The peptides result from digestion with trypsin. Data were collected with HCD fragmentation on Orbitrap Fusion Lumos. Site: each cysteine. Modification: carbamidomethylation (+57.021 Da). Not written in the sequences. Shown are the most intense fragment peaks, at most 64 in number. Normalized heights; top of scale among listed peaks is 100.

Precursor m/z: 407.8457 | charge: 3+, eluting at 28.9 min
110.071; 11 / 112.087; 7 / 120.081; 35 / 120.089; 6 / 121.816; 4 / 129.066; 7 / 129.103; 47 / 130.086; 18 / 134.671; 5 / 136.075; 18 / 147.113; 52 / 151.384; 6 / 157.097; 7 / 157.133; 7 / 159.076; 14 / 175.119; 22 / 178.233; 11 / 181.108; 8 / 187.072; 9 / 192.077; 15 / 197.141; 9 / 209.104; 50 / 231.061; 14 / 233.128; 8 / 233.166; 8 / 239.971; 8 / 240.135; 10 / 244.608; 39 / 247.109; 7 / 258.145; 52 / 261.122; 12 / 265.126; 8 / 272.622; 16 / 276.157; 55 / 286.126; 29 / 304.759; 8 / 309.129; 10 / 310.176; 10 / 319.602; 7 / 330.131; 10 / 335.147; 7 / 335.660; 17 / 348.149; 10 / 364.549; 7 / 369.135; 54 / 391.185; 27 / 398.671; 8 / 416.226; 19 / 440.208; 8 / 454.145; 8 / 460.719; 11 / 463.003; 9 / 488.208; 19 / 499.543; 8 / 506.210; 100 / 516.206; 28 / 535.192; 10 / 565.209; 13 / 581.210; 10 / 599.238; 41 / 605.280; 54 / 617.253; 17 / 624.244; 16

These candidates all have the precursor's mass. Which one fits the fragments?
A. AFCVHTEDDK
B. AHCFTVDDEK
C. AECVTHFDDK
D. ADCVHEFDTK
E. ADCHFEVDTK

AHCFTVDDEK, labeled B.

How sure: 99%
Fragment ions: Imm-H 110.071, Imm-F 120.081, y1-H2O 129.103, y1-NH3 130.086, y1 147.113, a2 181.108, b2 209.104, internal DD 231.061, y2-H2O 258.145, y2 276.157, b5 2+ 309.129, internal VDD 330.131, b3 369.135, y3 391.185, a4 488.208, y4 506.210, b4 516.206, b5-H2O 599.238, y5 605.280, b5 617.253